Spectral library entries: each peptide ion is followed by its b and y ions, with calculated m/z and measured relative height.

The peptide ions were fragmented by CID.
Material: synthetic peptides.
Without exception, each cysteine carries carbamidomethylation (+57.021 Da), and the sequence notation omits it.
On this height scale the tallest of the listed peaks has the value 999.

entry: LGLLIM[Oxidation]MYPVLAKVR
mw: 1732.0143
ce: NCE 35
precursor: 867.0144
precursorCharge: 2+
mz: [274.1874, 284.1969, 391.7660, 397.2809, 402.2823, 473.2976, 473.3195, 510.3650, 538.8179, 586.4035, 612.3356, 657.4004, 668.8776, 685.4719, 725.4197, 781.9617, 782.5247, 788.4409, 810.4724, 945.5880, 951.5042, 1048.5570, 1076.6285, 1147.6254, 1223.6639, 1260.7095, 1331.7466, 1336.7479, 1449.8320, 1459.8416, 1558.9099, 1562.9161, 1619.9375]
i: [22, 75, 26, 148, 68, 109, 109, 74, 18, 210, 150, 96, 141, 46, 218, 88, 999, 110, 155, 545, 128, 26, 526, 132, 685, 26, 42, 194, 11, 24, 511, 8, 1]
ann: ["y2+", "b3+", "y7++", "b4+", "y3+", "y8++", "y4+", "b5+", "y9++", "y5+", "y10++", "b6+", "y11++", "y6+", "y12++", "y13++", "y7+", "b7+", "y14++", "y8+", "b8+", "b9+", "y9+", "b10+", "y10+", "b11+", "b12+", "y11+", "y12+", "b13+", "b14+", "y13+", "y14+"]

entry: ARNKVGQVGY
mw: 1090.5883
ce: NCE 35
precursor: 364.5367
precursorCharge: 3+
mz: [114.5764, 182.0812, 228.1455, 235.6453, 239.1026, 285.1795, 313.6903, 338.1711, 342.1884, 375.7109, 377.7196, 427.2538, 455.7645, 466.2296, 470.2834, 510.7829, 523.2511, 569.3518, 622.3195, 626.3733, 754.4318, 853.5002]
i: [1, 311, 4, 6, 208, 43, 7, 33, 6, 1, 111, 858, 999, 3, 4, 1, 14, 3, 4, 5, 1, 1]
ann: ["b2++", "y1+", "b2+", "b4++", "y2+", "b5++", "b6++", "y3+", "b3+", "y7++", "b7++", "b8++", "b9++", "y4+", "b4+", "y9++", "y5+", "b5+", "y6+", "b6+", "b7+", "b8+"]

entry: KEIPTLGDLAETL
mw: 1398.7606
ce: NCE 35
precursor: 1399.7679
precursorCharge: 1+
mz: [433.2293, 468.2816, 546.3134, 569.3293, 661.3403, 682.4134, 718.3618, 739.4349, 831.4458, 854.4618, 932.4935, 967.5459, 1029.5463, 1038.5830, 1142.6304, 1167.6256, 1268.6732, 1271.6730]
i: [3, 16, 6, 105, 4, 275, 13, 79, 47, 694, 20, 364, 999, 543, 230, 985, 813, 40]
ann: ["y4+", "b4+", "y5+", "b5+", "y6+", "b6+", "y7+", "b7+", "y8+", "b8+", "y9+", "b9+", "y10+", "b10+", "y11+", "b11+", "b12+", "y12+"]

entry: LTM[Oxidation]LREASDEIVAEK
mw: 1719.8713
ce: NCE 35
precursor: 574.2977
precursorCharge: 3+
mz: [174.0999, 215.1390, 223.6341, 276.1554, 280.1761, 316.1834, 344.6974, 347.1925, 362.1744, 380.7047, 402.2109, 416.2233, 445.7269, 446.2609, 459.7393, 475.2585, 481.2455, 517.2527, 545.7668, 559.3450, 581.7740, 623.8173, 631.3596, 638.3161, 680.3594, 687.8503, 688.3876, 723.3689, 753.8771, 760.4022, 787.8901, 803.4146, 804.4009, 831.4393, 890.4465, 918.4713, 961.4836, 1033.4983, 1090.5262, 1162.5409, 1374.6934]
i: [1, 73, 3, 33, 5, 30, 9, 79, 22, 26, 108, 118, 53, 184, 52, 19, 166, 142, 22, 182, 54, 109, 30, 92, 228, 34, 157, 86, 999, 74, 29, 106, 456, 52, 155, 32, 27, 12, 20, 14, 1]
ann: ["y3++", "b2+", "y4++", "y2+", "y5++", "b5++", "y6++", "y3+", "b3+", "b6++", "y7++", "b7++", "y8++", "y4+", "b8++", "b4+", "y9++", "b9++", "y10++", "y5+", "b10++", "y11++", "b5+", "b11++", "y12++", "b12++", "y6+", "b13++", "y13++", "b6+", "b14++", "y7+", "y14++", "b7+", "y8+", "b8+", "y9+", "b9+", "y10+", "b10+", "b12+"]

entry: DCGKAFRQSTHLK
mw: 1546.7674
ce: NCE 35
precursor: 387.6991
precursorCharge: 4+
mz: [133.0901, 147.1128, 166.7727, 199.1315, 231.0943, 249.6554, 260.1969, 266.6129, 276.0649, 279.1342, 290.5032, 293.1714, 333.0863, 340.1471, 357.2007, 363.2051, 397.2558, 418.1976, 424.9106, 430.1999, 461.1813, 478.2541, 482.2269, 498.3035, 508.7854, 525.7429, 532.2184, 544.3040, 576.2667, 585.3355, 636.8622, 644.7962, 679.2868, 701.3383, 713.3940]
i: [73, 23, 2, 33, 15, 6, 50, 8, 72, 2, 5, 5, 17, 23, 35, 152, 39, 12, 999, 56, 12, 293, 29, 30, 69, 27, 7, 200, 16, 8, 21, 63, 1, 2, 2]
ann: ["y3+++", "y1+", "y4+++", "y3++", "b4++", "y4++", "y2+", "b5++", "b2+", "b7+++", "y7+++", "y5++", "b3+", "b6++", "y6++", "y9+++", "y3+", "b7++", "y11+++", "b11+++", "b4+", "y12+++", "b8++", "y4+", "y8++", "b9++", "b5+", "y9++", "b10++", "y5+", "y11++", "b11++", "b6+", "b12++", "y6+"]